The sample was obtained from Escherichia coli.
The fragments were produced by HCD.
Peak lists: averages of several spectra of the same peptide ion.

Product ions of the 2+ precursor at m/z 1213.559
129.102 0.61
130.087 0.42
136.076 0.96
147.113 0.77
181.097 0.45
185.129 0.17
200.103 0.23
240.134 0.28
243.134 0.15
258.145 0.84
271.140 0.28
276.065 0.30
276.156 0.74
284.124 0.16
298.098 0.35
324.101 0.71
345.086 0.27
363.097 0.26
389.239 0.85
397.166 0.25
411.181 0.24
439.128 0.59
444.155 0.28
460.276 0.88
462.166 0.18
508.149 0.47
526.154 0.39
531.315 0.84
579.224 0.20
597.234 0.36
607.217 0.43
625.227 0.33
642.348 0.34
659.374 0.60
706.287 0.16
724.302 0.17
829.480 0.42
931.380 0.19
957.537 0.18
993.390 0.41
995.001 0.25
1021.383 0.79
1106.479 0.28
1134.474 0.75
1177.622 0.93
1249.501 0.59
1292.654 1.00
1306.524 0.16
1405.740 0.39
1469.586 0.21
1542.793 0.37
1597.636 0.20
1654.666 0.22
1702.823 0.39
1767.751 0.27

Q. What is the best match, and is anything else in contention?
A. {"YC[Carbamidomethyl]DSVVC[Carbamidomethyl]HIN[Deamidated]GYQGIQAALEK": "99%"}

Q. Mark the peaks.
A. y1-H2O (129.102), y1-NH3 (130.087), immonium Y (136.076), y1 (147.113), internal AL (185.129), internal QA (200.103), internal LE (243.134), y2-H2O (258.145), internal QAA (271.140), internal C[Carbamidomethyl]D (276.065), y2 (276.156), internal C[Carbamidomethyl]H (298.098), b2 (324.101), internal C[Carbamidomethyl]DS-H2O (345.086), internal C[Carbamidomethyl]DS (363.097), y3 (389.239), internal VC[Carbamidomethyl]H (397.166), internal C[Carbamidomethyl]HI (411.181), b3 (439.128), y4 (460.276), internal C[Carbamidomethyl]DSV (462.166), b4-H2O (508.149), y5 (531.315), a5 (597.234), b5-H2O (607.217), b5 (625.227), y6-NH3 (642.348), y6 (659.374), b6-H2O (706.287), b6 (724.302), y8 (829.480), y9 (957.537), a8 (993.390), b8 (1021.383), a9 (1106.479), b9 (1134.474), y11 (1177.622), b10 (1249.501), y12 (1292.654), b11 (1306.524), y13 (1405.740), b12 (1469.586), y14 (1542.793), b13 (1597.636), b14 (1654.666), y15 (1702.823), b15 (1767.751)

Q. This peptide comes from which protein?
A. NADH-quinone oxidoreductase subunit E (nuoE, P0AFD1), residues 91 to 111.

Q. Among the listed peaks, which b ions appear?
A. b2, b3, b5, b6, b8, b9, b10, b11, b12, b13, b14 and b15.

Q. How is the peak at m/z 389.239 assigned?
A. Identity of m/z 389.239: y3 - the last 3 residues (LEK), charge 1+.